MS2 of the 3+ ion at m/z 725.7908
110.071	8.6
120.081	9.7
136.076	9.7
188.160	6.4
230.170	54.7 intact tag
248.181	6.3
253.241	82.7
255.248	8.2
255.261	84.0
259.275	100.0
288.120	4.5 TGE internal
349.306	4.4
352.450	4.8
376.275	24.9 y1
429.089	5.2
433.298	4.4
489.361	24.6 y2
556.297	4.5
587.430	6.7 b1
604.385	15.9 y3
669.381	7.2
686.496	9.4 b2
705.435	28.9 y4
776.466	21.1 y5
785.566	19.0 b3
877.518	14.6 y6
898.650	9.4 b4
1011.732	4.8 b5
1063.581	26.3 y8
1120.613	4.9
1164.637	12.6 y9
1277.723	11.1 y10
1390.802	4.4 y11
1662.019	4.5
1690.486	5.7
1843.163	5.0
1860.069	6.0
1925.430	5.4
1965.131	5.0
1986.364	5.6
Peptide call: [TMT6plex]-K[TMT6plex]VVLLTGETATDLK[TMT6plex]
Probability correct: 99%
Also possible: none in contention
Theoretical neutral mass: 2174.3495 Da; Precursor mass error: +0.5 ppm; Share of listed intensity explained: 43%; Observed mass: 2174.351 Da; Order taken from the database: G7-E8

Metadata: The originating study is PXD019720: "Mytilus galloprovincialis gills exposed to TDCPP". The sample was prepared from Mytilus galloprovincialis. Conditions of this sample: run type: fraction series; material: gills; mixed conditions: control, solvent control (acetone) and TDCPP 10 µg/L at 7 and 28 days; extract: high pH reversed-phase peptide fraction; fraction: fraction 7. Digest: trypsin. MS used: LTQ Orbitrap Elite.